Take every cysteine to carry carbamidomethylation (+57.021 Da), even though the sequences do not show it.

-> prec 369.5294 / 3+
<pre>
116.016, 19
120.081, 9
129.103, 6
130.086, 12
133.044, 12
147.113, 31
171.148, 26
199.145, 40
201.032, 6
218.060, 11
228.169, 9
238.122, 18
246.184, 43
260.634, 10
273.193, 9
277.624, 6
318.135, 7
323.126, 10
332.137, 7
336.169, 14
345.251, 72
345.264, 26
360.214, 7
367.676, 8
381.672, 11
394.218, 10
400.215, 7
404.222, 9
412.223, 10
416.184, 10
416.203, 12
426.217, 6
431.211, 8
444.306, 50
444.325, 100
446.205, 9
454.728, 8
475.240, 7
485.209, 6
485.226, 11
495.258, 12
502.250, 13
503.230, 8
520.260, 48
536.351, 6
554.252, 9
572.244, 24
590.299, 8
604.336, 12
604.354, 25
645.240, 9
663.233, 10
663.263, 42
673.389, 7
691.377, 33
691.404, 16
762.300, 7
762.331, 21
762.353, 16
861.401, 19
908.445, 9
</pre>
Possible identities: {"VVGCSCVVVK": "99%"}
Modifications: only the fixed ones; Share of listed intensity explained: 57%; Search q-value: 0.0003; Organism: Homo sapiens; Neutral mass: 1105.566 Da; Order not fixed by the main ion series: none
Fragment annotation: 147.11 = y1 +K; 246.18 = y2 +V; 345.25 = y3 +V; 444.33 = y4 +V; 604.35 = y5 +C; 691.38 = y6 +S; 426.22 = y7^2 +C; 908.45 = y8 +G; 454.73 = y8^2; 199.15 = b2 +VV; 416.20 = b4 +GC; 503.23 = b5 +S; 663.26 = b6 +C; 762.33 = b7 +V; 861.40 = b8 +V; 129.10 = y1-H2O; 130.09 = y1-NH3; 446.21 = y8-NH3^2; 495.26 = y9-H2O^2; 485.23 = b5-H2O; 645.24 = b6-H2O; 171.15 = a2; 228.17 = a3; 475.24 = a5; 218.06 = GC internal; 133.04 = C(cam) immonium

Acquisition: The sample was sourced from Homo sapiens. The protease here was trypsin. Measurements were performed with TripleTOF 5600 as the instrument.